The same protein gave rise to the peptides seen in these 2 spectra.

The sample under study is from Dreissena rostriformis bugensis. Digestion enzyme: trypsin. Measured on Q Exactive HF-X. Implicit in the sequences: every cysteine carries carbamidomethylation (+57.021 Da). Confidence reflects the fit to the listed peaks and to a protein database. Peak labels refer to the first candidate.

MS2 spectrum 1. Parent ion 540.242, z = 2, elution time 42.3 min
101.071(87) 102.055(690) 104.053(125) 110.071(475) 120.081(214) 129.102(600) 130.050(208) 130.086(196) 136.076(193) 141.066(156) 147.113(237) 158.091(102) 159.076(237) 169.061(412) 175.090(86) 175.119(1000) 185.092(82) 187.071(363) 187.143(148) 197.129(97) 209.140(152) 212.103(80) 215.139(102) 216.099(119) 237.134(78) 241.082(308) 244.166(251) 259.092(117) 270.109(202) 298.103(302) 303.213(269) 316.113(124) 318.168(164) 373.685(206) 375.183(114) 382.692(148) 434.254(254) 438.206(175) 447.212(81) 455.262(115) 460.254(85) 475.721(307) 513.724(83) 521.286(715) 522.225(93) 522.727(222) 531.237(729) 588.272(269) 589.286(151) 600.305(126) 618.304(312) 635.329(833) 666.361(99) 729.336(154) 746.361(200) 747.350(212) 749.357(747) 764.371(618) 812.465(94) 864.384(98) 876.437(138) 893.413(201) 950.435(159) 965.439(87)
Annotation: 175.119 is y1, 635.329 is y5, 531.237 is prec-H2O(2+), 521.286 is y4, 102.055 is a1, 764.371 is y6, 169.061 is b2-H2O, 187.071 is b2, 618.304 is y5-NH3, 241.082 is EE-H2O internal, 475.721 is y8(2+), 298.103 is b3-H2O, 303.213 is y2, 434.254 is y3, 159.076 is a2, 747.350 is y6-NH3, 373.685 is y6-H2O(2+), 893.413 is y7, 746.361 is y6-H2O, 438.206 is y7-H2O(2+), 318.168 is y5(2+), 950.435 is y8, 382.692 is y6(2+), 104.053 is imm(M), 316.113 is b3, 259.092 is EE internal, 158.091 is y1-NH3, 447.212 is y7(2+)
Potential peptides: {"EGEENSMKR": "99%"}

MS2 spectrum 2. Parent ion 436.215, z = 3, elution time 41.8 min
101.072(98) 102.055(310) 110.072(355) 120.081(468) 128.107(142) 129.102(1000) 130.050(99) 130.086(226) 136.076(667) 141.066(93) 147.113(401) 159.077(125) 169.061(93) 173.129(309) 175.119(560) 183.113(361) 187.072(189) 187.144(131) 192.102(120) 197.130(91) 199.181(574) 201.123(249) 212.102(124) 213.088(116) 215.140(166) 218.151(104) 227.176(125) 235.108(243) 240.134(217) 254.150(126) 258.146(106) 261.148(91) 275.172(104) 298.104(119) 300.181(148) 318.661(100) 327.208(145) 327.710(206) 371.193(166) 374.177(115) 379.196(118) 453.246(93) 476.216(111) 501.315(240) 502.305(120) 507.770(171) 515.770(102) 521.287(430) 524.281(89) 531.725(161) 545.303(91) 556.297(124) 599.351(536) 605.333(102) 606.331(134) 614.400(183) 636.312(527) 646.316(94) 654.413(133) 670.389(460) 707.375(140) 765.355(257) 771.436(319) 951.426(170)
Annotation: 199.181 is a2, 175.119 is y1, 636.312 is y5, 521.287 is y4, 102.055 is imm(E), 765.355 is y6, 951.426 is y8, 227.176 is b2, 374.177 is y6-H2O(2+), 476.216 is y8(2+), 318.661 is y5(2+), 261.148 is y4(2+)
Potential peptides: {"LLEGEEN[Deamidated]SMKR": "99%"}

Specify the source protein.
Uncharacterized protein (DPMN_148574, A0A9D4FC52, Dreissena polymorpha).

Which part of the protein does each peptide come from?
LLEGEENSMKR (144-154), EGEENSMKR (146-154).

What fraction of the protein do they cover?
The protein has 342 residues and they cover 11 of them (3%).